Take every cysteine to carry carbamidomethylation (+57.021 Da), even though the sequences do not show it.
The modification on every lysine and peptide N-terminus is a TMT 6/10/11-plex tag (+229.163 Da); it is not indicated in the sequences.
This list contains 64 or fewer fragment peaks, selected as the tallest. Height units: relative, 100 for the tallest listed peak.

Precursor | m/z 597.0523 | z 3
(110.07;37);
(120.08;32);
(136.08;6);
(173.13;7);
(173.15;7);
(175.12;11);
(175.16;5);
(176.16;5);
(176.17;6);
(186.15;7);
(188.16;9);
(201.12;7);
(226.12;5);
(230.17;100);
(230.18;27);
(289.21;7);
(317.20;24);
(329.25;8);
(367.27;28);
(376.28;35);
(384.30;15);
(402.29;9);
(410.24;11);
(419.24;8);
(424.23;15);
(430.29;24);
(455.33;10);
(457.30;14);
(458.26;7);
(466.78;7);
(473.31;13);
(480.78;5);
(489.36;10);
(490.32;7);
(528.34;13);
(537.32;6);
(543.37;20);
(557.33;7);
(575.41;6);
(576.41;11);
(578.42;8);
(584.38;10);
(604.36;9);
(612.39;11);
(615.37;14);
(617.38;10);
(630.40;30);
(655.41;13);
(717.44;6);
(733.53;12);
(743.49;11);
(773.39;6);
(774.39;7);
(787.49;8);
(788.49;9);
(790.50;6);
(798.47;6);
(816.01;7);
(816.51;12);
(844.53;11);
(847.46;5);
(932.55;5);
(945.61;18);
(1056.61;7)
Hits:
  SLLSLTPDKK, probability 0.99
PTMs: only the fixed ones
Monoisotopic mass: 1788.1329 Da
Share of listed intensity explained: 43%
Bond coverage: 8 of 9
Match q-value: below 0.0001
Species: Homo sapiens
Neutral mass: 1788.135 Da
Matched peaks:
ion	m/z
intact tag	230.17
a1	289.21
b1	317.20
y2^2	367.27
y1	376.28
a2	402.29
b2	430.29
y4^2	473.31
b3	543.37
b4-H2O	612.39
b4	630.40
y2	733.53
b5	743.49
b6	844.53
y4	945.61
b8	1056.61

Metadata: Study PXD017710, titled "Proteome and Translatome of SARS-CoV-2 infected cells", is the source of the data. Organism of origin: Homo sapiens. The sample: run type: fraction series; material: cells; fraction: 7. Digestion was done with trypsin. Acquired on Q Exactive HF with HCD.